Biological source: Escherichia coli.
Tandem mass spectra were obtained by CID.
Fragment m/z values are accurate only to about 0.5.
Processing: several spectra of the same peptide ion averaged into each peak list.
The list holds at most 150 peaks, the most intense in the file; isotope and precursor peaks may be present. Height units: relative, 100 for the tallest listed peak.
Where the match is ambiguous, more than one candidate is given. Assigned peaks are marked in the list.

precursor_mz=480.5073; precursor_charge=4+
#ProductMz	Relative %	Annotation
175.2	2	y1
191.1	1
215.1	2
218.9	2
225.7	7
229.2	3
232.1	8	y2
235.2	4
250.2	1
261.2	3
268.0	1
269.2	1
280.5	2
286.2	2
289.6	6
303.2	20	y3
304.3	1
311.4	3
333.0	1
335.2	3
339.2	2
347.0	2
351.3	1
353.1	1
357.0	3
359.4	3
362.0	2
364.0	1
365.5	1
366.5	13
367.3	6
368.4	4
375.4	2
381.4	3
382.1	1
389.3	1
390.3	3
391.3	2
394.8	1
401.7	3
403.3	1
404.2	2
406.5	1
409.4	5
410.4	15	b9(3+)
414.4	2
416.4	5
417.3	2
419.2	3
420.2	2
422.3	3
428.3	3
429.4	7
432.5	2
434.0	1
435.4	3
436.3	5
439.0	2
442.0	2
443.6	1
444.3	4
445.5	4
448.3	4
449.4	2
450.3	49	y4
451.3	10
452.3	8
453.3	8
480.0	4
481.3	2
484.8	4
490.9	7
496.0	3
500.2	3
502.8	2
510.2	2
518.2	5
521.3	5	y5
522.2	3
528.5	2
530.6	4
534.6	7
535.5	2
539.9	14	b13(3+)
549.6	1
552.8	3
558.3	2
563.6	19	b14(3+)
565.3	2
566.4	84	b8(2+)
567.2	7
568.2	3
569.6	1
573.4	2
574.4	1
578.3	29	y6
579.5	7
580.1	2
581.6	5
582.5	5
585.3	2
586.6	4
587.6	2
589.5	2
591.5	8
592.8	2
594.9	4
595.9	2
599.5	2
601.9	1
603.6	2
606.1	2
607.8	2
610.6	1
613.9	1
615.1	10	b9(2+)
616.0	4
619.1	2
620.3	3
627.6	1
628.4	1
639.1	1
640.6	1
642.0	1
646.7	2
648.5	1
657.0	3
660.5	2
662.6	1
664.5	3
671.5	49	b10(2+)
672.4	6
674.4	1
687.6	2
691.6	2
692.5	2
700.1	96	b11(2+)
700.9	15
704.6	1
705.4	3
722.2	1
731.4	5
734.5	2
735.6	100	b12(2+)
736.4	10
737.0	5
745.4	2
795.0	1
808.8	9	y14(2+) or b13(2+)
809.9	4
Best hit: RFWLHYDLPLGAFAGR
Match probability: 99%
Modifications: none
Molecular formula: C93H131N25O20
Calculated monoisotopic mass: 1918.0002 Da
Share of listed intensity explained: 55%
Backbone bonds with an ion: 8 of 15
Order not fixed by the main ion series: R1-L8